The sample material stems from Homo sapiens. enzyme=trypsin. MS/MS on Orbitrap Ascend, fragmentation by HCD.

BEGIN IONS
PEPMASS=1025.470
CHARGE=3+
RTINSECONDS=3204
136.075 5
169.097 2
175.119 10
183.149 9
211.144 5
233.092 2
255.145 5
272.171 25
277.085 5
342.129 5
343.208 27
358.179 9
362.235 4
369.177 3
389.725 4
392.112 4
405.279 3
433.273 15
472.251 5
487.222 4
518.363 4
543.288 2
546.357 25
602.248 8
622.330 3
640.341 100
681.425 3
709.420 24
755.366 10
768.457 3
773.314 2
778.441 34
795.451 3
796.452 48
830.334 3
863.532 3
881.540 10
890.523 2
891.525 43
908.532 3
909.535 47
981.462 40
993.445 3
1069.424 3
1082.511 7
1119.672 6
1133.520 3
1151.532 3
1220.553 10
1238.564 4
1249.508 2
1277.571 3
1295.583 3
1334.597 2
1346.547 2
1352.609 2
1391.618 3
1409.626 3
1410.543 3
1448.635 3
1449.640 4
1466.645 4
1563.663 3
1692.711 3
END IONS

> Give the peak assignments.
mz,ion
136.075,imm Y
169.097,int PA
175.119,y1
183.149,int IP-CO
211.144,int IP
255.145,y2-NH3
272.171,y2
277.085,int M(ox)E
342.129,int PED
343.208,y3
358.179,int PIM(ox)
362.235,b1
369.177,int PAEA
392.112,int M(ox)ED
405.279,a2
433.273,b2
472.251,y4
487.222,int PIM(ox)E
518.363,a3
543.288,y5
546.357,b3
602.248,int PIM(ox)ED
622.330,y6-H2O
640.341,y6
681.425,a4
709.420,b4
755.366,y7
768.457,a5
778.441,b5-H2O
796.452,b5
881.540,a6
891.525,b6-H2O
909.535,b6
981.462,y9
1082.511,y10
1119.672,b8
1151.532,y11-H3PO4
1238.564,y12-H3PO4
1249.508,y11
1295.583,y13-H3PO4
1352.609,y14-H3PO4
1409.626,y15-H3PO4
1466.645,y16-H3PO4

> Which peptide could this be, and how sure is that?
(tmtpro)-GAIYSIPIM(ox)EDGGGGSS(ph)TPEDPAEAPR - 90%; else (tmtpro)-GAIYSIPIM(ox)EDGGGGSST(ph)PEDPAEAPR - 5%
Localization is not certain.

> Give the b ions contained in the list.
b1, b2, b3, b4, b5, b6 and b8.

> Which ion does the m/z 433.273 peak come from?
m/z 433.273, ion b2, the first 2 residues (GA), charge 1+.

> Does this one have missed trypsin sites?
No site was missed.

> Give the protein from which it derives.
Brevican core protein (BCAN, Q96GW7), residues 403 to 429.